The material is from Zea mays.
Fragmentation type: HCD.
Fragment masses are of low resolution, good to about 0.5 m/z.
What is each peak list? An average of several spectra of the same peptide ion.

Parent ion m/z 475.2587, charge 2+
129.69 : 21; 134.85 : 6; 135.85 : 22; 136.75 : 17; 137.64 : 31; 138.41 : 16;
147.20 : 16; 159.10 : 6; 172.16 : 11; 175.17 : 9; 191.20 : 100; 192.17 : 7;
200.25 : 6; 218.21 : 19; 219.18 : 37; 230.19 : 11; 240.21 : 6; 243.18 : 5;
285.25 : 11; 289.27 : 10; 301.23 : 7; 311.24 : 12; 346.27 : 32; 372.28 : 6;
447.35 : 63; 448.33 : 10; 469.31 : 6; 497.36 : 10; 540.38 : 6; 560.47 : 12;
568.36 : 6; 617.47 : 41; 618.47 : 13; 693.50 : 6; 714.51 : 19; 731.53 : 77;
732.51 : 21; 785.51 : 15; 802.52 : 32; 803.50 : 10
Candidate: FANGITGAAK (99%)
Calculated monoisotopic mass: 948.5029 Da
Matched intensity: 67%
Fragment annotation: 147.20 [y1] | 218.21 [y2] | 289.27 [y3] | 346.27 [y4] | 447.35 [y5] | 560.47 [y6] | 617.47 [y7] | 731.53 [y8] | 802.52 [y9] | 219.18 [b2] | 803.50 [b9] | 200.25 [y2-H2O] | 372.28 [b4-H2O] | 191.20 [a2] | 714.51 [y8-NH3 or b8-H2O] | 785.51 [b9-H2O or y9-NH3] | 448.33 [y5 M+1] | 618.47 [y7 M+1]